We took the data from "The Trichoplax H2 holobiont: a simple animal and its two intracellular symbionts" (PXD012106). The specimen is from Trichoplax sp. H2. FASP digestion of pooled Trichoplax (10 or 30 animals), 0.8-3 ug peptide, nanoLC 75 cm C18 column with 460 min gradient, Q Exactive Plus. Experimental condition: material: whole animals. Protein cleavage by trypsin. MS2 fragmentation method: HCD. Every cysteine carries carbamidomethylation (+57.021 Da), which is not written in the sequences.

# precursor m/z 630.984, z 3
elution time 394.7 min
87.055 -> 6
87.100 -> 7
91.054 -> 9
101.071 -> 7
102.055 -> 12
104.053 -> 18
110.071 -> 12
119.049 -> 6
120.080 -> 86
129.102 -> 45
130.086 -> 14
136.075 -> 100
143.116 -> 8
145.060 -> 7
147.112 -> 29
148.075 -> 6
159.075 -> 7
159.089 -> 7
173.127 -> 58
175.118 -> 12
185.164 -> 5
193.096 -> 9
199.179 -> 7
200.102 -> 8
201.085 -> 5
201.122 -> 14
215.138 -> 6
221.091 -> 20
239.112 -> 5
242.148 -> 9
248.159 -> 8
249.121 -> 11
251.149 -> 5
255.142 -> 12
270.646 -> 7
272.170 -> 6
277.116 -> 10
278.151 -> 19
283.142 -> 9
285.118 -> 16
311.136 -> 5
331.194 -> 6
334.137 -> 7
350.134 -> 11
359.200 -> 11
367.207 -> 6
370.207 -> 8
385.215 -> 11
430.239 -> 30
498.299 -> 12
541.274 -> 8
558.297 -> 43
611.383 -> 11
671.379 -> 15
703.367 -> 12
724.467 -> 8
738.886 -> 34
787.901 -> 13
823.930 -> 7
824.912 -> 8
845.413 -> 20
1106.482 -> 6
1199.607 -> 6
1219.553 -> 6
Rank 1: YGEFYTGDSFIILHTK
Confidence in the match: 0.90
Modifications: none; Formula: C90H127N19O26; Theoretical neutral mass: 1889.9200 Da; Matched intensity: 42%; Backbone bonds with an ion: 8 of 15; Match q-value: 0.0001; Residues whose order the peaks leave open: Y1-G2, F4-F10
Fragment annotation: 147.112 is y1, 248.159 is y2, 385.215 is y3, 498.299 is y4, 611.383 is y5, 724.467 is y6, 221.091 is b2, 350.134 is b3, 129.102 is y1-18, 130.086 is y1-17, 367.207 is y3-18, 193.096 is a2, 334.137 is int GEF, 102.055 is imm(E), 110.071 is imm(H), 120.080 is imm(F), 136.075 is imm(Y)
Probable co-eluting peptide: SLDGWRDEFLIQASPR [z=3] - 175.118 is y1, 201.122 is b2, 272.170 is y2, 359.200 is y3, 430.239 is y4, 558.297 is y5, 671.379 is y6, 1106.482 is b9